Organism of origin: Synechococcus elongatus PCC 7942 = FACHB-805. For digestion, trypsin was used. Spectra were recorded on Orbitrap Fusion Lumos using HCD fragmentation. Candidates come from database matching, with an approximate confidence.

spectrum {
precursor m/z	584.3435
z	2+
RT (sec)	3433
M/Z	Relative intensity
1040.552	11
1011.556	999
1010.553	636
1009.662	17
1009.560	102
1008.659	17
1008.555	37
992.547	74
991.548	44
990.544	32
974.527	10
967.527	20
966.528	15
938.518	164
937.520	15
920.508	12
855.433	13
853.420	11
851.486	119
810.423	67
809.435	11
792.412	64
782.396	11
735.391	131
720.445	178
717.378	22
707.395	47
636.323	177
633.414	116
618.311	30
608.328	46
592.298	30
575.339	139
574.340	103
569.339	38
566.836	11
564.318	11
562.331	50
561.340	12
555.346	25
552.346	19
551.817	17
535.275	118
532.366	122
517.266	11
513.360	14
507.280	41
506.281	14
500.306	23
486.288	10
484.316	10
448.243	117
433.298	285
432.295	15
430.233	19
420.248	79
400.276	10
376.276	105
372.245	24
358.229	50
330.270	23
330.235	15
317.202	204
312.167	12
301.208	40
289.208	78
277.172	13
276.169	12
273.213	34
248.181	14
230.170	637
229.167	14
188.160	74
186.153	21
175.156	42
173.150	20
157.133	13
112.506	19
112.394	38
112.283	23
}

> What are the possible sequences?
(tmt)-SIGM(ox)TGK(tmt) [0.98]

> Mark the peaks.
376.276 = y1, 433.298 = y2, 851.486 = y6, 317.202 = b1, 735.391 = b5, 792.412 = b6, 717.378 = b5-H2O, 289.208 = a1, 707.395 = a5, 552.346 = p-CH4SO++, 575.339 = p-H2O++, 230.170 = intact tag

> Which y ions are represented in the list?
y1, y2 and y6.